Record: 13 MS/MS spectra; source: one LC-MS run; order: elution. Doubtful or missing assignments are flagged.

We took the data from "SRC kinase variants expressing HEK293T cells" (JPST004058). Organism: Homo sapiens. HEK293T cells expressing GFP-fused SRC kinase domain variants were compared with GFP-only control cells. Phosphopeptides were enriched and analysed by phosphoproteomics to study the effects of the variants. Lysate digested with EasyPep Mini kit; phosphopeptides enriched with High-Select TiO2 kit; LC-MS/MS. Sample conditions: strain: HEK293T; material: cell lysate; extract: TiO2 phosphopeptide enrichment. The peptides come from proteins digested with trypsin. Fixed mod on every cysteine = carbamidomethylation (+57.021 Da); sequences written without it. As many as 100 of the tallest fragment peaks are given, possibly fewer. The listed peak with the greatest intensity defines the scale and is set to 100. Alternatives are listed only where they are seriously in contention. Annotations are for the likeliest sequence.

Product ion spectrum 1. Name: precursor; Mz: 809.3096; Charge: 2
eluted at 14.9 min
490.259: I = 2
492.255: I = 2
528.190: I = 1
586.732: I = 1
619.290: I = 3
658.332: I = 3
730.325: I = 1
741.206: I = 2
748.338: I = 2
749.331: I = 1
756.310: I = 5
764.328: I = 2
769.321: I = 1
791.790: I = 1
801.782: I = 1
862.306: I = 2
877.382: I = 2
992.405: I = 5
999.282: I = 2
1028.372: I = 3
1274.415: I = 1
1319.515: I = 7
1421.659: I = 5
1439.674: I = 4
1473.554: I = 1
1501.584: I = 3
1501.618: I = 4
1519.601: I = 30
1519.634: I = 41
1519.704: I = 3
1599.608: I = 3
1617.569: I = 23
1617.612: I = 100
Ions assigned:
492.255: y4
756.310: y6 +PS(ph)
1473.554: y12
862.306: b8
658.332: y6-98
764.328: b8-98
1028.372: b10-98
1617.612: prec
Best match: SGSYSGRS(ph)PS(ph)PYGR
Match probability: 20%
Alternative assignments: SGS(ph)YSGRSPS(ph)PYGR, 15%; SGSYS(ph)GRSPS(ph)PYGR, 10%; S(ph)GSYSGRSPS(ph)PYGR, 5%
These differ only in where the modification sits.

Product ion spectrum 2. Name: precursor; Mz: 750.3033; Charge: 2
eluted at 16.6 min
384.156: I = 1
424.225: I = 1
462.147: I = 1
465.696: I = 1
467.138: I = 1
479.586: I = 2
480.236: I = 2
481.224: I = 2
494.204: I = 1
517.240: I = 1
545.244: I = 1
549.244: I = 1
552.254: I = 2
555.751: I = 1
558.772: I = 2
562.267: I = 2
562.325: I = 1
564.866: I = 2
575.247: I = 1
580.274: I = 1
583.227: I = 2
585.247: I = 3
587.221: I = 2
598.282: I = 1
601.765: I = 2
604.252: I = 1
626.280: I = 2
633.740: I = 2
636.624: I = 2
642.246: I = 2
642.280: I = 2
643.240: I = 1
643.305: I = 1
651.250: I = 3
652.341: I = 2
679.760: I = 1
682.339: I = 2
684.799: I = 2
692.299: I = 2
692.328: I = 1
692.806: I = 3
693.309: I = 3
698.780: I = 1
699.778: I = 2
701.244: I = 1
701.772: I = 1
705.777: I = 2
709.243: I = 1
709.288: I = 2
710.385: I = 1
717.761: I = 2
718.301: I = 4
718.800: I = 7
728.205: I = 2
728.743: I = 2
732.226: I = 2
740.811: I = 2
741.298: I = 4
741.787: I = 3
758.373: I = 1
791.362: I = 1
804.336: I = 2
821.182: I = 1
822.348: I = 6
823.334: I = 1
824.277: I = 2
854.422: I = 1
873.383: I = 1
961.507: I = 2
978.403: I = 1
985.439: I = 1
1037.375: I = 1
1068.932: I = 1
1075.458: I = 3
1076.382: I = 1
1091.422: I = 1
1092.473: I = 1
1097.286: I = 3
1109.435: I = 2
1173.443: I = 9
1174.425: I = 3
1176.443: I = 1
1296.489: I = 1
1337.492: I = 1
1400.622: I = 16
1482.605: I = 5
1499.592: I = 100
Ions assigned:
822.348: y7
1076.382: y9 +SS(ph)
1173.443: y10 +P
587.221: y10(2+)
651.250: y11(2+) +Q
699.778: y12(2+) +P
424.225: b4
1037.375: b9
1296.489: b11 +QM
804.336: y7-18
978.403: y9-98
1075.458: y10-98
1109.435: y10-64
642.246: y11-18(2+)
580.274: b6-98
718.301: prec-64(2+)
741.298: prec-18(2+)
741.787: prec-17(2+)
1499.592: prec
718.800: prec-64(2+) 13C
Best match: TPQPSS(ph)PM(ox)DQMGK
Match probability: 70%
Alternative assignments: TPQPS(ph)SPM(ox)DQMGK, 20%; TPQPS(ph)SPMDQM(ox)GK, 10%
These differ only in where the modification sits.

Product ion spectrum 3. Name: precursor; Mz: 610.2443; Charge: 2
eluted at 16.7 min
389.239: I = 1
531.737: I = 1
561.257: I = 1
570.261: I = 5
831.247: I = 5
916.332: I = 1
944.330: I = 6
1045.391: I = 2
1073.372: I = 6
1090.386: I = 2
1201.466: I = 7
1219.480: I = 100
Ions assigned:
389.239: y3 +LEK
831.247: b5
944.330: b6 +L
1073.372: b7 +E
916.332: a6
561.257: prec-98(2+)
1219.480: prec
Best match: SRY(ph)TY(ph)LEK
Match probability: 75%
Alternative assignments: S(ph)RY(ph)TYLEK, 5%
These differ only in where the modification sits.

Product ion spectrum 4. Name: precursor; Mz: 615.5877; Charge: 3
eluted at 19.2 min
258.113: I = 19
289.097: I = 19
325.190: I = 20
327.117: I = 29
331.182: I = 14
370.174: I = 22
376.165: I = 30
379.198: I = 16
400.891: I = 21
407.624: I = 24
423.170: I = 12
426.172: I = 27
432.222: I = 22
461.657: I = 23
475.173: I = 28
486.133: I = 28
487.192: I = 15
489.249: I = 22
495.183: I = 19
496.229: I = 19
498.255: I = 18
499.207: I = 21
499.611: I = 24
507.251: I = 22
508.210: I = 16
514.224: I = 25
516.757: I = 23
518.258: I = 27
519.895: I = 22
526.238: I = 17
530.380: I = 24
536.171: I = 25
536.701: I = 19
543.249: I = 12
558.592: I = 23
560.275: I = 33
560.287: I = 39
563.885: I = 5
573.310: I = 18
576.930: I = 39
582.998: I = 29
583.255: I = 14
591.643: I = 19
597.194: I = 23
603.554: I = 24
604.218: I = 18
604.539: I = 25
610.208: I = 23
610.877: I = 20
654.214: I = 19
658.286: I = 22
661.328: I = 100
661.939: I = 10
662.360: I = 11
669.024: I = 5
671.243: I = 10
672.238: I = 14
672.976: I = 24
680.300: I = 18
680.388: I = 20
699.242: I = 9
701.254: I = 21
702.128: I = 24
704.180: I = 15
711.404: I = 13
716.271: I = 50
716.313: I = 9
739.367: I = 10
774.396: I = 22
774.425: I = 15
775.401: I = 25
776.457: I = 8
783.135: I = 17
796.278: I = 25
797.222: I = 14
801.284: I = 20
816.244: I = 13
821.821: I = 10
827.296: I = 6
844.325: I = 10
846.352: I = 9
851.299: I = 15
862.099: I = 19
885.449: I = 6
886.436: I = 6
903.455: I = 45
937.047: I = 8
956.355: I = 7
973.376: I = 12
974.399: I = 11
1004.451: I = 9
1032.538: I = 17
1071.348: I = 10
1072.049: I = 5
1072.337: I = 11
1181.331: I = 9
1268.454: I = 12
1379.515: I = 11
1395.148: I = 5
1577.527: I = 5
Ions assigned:
432.222: y3 +EQR
560.275: y4 +Q
661.328: y5 +T
903.455: y7 +EL
597.194: b5
654.214: b6 +G
1071.348: b9 +CQE
543.249: y4-17
379.198: y6-17(2+)
885.449: y7-18
886.436: y7-17
507.251: y8-18(2+)
680.300: y11-18(2+)
370.174: b4-98
716.271: b7-98
797.222: b7-17
844.325: b8-98
973.376: b9-98
1268.454: b11-17
Best match: T(ph)ASQEGCQELTQEQR
Match probability: 75%
Alternative assignments: TAS(ph)QEGCQELTQEQR, 25%
These differ only in where the modification sits.

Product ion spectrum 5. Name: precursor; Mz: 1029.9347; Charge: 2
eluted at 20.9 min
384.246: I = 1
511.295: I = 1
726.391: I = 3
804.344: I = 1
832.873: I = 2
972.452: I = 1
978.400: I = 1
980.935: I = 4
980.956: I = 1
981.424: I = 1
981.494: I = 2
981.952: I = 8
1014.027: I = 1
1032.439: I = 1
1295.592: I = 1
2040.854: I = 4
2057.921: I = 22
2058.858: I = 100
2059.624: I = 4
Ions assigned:
511.295: y4
726.391: y6 +TN
832.873: y15(2+)
980.935: prec-98(2+)
2058.858: prec
Best match: S(ph)QVNGEAGSYEMTNQHVK
Match probability: 45%
Alternative assignments: SQVNGEAGSY(ph)EMTNQHVK, 5%
These differ only in where the modification sits.

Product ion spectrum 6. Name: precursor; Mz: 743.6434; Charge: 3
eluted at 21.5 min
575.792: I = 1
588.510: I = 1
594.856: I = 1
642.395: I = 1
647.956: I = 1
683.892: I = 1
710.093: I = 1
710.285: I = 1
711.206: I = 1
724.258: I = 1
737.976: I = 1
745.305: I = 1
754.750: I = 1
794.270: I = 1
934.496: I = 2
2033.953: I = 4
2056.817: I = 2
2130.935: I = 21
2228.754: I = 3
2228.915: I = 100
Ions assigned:
642.395: y5
934.496: y7 +YE
575.792: y9(2+) +SE
2056.817: y16
794.270: b13(2+)
737.976: prec-17(3+)
2228.915: prec
Best match: TAS(ph)ETRS(ph)EGSEYEEIPKR
Match probability: 15%
Alternative assignments: T(ph)ASETRS(ph)EGSEYEEIPKR, 10%; T(ph)AS(ph)ETRSEGSEYEEIPKR, 10%; TASET(ph)RS(ph)EGSEYEEIPKR, 5%
These differ only in where the modification sits.

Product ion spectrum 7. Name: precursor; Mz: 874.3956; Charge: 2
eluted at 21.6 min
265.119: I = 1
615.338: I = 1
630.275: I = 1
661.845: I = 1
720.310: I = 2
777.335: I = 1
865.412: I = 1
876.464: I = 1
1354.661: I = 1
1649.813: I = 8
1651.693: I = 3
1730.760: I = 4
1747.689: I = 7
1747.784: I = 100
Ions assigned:
720.310: b6
777.335: b7 +G
630.275: b11(2+)
1747.784: prec
Best match: ARS(ph)PDLGPQEQMNPK
Match probability: 60%

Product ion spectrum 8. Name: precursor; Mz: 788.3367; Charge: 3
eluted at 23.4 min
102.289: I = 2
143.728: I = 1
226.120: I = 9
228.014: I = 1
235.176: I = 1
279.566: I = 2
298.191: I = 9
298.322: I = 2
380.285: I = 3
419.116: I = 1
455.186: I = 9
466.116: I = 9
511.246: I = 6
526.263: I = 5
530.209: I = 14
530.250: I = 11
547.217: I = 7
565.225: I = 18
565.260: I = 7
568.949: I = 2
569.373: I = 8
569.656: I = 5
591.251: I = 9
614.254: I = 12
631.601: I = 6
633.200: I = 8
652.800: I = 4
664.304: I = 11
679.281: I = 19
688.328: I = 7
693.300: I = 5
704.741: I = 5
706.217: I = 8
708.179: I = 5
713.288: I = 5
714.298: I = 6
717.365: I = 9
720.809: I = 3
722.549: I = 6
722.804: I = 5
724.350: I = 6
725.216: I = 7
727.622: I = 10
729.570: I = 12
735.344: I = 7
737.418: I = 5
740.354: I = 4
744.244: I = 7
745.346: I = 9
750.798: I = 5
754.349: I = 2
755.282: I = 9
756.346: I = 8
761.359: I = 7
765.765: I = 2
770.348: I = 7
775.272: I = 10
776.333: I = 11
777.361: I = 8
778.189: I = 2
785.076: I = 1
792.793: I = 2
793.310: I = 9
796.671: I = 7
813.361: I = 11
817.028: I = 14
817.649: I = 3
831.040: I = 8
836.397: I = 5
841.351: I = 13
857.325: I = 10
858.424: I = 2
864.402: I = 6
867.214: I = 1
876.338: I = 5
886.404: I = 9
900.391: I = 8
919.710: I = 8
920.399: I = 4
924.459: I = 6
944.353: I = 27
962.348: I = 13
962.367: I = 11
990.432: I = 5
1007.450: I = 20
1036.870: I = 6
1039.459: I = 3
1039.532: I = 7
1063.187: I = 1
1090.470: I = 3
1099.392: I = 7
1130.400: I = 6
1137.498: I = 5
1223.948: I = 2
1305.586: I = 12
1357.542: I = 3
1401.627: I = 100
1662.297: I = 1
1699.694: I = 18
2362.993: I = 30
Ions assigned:
565.225: y4
664.304: y5 +V
735.344: y6 +A
920.399: y8 +GQ
1007.450: y9 +S
652.800: y12(2+) +PAE
1401.627: y13 +P
633.200: b5
962.367: b8 +EIS
530.209: b9(2+) +P
614.254: b11(2+) +PA
750.798: b14(2+) +ESG
1699.694: b16 +QA
547.217: y4-18
990.432: y9-17
744.244: b6-18
777.361: b7-98
857.325: b7-18
864.402: b8-98
944.353: b8-18
565.260: b11-98(2+)
713.288: b13-18(2+)
841.351: b16-18(2+)
2362.993: prec
Best match: EQS(ph)HAEISPPAESGQAVEECK
Match probability: 99%
Error: +4.2 ppm; Share of listed intensity explained: 44%

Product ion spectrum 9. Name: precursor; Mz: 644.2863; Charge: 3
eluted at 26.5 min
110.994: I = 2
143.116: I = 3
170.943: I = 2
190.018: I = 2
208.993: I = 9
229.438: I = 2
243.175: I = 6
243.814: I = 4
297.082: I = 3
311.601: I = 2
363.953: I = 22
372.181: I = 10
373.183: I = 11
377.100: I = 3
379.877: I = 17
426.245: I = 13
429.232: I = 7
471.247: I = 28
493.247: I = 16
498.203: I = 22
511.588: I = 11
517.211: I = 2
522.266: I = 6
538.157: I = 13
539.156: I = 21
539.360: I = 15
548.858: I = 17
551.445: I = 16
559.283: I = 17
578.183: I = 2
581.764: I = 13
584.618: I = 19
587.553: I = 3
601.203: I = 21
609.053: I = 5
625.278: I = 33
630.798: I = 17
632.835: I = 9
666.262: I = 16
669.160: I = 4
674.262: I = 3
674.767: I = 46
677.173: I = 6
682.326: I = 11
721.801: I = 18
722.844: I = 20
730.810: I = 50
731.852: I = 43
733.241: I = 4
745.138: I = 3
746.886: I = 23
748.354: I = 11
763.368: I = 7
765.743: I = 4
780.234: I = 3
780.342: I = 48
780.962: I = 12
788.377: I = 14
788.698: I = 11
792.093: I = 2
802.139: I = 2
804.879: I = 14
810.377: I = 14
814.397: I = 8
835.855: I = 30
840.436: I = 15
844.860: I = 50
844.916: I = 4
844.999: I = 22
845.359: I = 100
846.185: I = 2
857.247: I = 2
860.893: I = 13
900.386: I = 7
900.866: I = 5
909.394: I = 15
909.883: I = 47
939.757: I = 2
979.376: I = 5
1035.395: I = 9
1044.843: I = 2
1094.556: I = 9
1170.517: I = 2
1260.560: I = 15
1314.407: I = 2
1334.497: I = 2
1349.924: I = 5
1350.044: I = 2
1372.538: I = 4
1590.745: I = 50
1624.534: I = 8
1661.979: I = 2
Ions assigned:
498.203: y4
810.377: y7 +PSK
674.262: y12(2+)
730.810: y13(2+) +L
780.342: y14(2+) +V
844.860: y15(2+) +E
909.394: y16(2+) +E
372.181: b3 +IEE
471.247: b4 +V
297.082: y2-17
581.764: y11-98(2+)
625.278: y12-98(2+)
721.801: y13-18(2+)
1590.745: y15-98
835.855: y15-18(2+)
900.386: y16-18(2+)
900.866: y16-17(2+)
845.359: y15(2+) 13C
Best match: IEEVLSPEGS(ph)PSKSPS(ph)K
Match probability: 55%
Alternative assignments: IEEVLSPEGS(ph)PSKS(ph)PSK, 40%
These differ only in where the modification sits.

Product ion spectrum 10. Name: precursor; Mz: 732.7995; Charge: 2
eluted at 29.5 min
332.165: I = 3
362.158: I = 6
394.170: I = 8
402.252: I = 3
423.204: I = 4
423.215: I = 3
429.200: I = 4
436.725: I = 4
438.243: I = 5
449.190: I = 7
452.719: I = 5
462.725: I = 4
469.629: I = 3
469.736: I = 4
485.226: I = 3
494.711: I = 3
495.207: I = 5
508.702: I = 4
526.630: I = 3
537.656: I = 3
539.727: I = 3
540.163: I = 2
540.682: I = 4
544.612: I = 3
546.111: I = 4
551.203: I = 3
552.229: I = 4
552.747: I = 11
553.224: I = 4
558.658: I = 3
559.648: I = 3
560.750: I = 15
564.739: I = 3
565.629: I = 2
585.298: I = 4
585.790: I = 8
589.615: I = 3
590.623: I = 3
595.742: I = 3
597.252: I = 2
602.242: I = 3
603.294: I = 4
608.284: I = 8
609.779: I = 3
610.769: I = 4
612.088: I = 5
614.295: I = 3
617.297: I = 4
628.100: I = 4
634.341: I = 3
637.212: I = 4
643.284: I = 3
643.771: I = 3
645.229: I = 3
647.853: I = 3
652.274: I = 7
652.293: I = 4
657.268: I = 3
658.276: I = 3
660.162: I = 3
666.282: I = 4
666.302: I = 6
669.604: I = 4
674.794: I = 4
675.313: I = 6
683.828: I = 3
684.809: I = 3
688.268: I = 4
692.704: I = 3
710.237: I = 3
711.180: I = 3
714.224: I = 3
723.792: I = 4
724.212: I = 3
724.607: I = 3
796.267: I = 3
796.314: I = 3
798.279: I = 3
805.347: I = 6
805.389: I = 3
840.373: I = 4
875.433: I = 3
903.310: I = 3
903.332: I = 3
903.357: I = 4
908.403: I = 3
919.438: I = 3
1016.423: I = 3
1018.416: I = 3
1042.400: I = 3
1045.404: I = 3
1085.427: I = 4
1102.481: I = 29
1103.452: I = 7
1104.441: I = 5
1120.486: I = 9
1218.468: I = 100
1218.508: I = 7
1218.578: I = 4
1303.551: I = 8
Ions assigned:
362.158: y3 +DID
449.190: y4 +S
1042.400: y9
423.204: b4
903.332: b8
1016.423: b9 +L
508.702: b9(2+)
1103.452: b10 +S
552.229: b10(2+)
1218.468: b11 +D
666.282: b12(2+) +I
603.294: b6-98
805.347: b8-98
1085.427: b10-18
1120.486: b11-98
560.750: b11-98(2+)
617.297: b12-98(2+)
657.268: b12-18(2+)
723.792: prec-18(2+)
Best match: VHGEPT(ph)SDLSDID
Match probability: 60%
Alternative assignments: VHGEPTS(ph)DLSDID, 35%
These differ only in where the modification sits.

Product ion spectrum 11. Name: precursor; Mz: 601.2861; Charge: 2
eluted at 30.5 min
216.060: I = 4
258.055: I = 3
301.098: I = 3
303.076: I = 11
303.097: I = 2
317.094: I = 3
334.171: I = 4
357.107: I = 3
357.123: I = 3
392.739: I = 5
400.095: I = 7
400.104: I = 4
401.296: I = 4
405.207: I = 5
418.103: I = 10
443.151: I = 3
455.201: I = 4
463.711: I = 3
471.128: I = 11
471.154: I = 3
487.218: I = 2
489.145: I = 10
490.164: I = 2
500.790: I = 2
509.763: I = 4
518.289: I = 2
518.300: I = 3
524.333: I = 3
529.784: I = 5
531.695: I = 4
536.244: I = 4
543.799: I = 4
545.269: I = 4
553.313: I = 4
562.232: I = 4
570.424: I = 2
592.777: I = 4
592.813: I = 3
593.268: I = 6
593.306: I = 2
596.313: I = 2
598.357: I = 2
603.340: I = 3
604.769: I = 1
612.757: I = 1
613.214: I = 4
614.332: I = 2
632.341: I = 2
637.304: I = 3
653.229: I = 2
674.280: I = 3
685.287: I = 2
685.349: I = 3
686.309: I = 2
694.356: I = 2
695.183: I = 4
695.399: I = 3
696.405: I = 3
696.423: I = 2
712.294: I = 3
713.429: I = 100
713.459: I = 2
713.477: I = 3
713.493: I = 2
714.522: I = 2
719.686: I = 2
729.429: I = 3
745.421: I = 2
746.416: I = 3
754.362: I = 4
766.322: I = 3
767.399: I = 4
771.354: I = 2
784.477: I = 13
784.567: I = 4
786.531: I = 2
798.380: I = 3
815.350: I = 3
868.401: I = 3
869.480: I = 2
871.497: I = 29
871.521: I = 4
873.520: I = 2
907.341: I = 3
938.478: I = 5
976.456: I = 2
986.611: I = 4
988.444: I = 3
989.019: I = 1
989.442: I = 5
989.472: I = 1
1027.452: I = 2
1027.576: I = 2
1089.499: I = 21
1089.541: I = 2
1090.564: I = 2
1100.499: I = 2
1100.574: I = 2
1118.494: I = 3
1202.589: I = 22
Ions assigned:
713.429: y6
784.477: y7 +A
392.739: y7(2+)
871.497: y8 +S
418.103: b3 +SY(ph)S
489.145: b4 +A
1027.452: b9
598.357: y5-18
696.405: y6-17
400.095: b3-18
471.128: b4-18
303.076: a2
592.777: prec-17(2+)
Best match: SY(ph)SAPQSLLR
Match probability: 85%
Error: +3.0 ppm; Share of listed intensity explained: 42%

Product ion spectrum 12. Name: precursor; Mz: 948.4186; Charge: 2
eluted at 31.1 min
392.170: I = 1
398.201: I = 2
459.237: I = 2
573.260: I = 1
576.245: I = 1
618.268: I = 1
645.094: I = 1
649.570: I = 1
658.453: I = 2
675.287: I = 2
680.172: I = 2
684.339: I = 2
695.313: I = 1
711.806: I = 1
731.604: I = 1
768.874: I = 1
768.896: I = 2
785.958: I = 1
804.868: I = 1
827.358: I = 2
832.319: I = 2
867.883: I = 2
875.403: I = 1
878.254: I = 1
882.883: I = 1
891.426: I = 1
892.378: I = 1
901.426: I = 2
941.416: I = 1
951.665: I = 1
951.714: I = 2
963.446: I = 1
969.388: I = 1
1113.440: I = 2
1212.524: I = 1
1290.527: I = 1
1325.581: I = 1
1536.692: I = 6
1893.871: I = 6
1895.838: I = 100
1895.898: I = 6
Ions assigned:
969.388: y7
1113.440: y9 +GS
1212.524: y10 +V
1325.581: y11 +I
1536.692: y13 +PN
684.339: b6
711.806: y12-17(2+)
882.883: y15-18(2+)
1895.838: prec
Best match: IMDPNIVGSEHY(ph)DVAR
Match probability: 90%
Error: -3.1 ppm; Share of listed intensity explained: 68%

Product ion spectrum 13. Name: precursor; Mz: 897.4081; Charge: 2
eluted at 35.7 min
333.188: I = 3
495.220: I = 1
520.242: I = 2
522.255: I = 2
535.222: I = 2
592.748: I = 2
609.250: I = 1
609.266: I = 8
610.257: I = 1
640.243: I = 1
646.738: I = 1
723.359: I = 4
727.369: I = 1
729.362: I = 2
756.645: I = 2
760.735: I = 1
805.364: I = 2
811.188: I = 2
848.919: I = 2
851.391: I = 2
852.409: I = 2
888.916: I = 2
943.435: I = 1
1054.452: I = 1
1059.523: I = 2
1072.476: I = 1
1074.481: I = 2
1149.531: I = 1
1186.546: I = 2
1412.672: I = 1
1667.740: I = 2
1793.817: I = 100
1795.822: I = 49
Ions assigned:
943.435: y7
1072.476: y8 +E
1412.672: y11 +NIL
609.266: b5
851.391: b7 +LE
1054.452: y8-18
1793.817: prec
Best match: HDENILESEPIVY(ph)R
Match probability: 85%
Error: -0.9 ppm; Share of listed intensity explained: 55%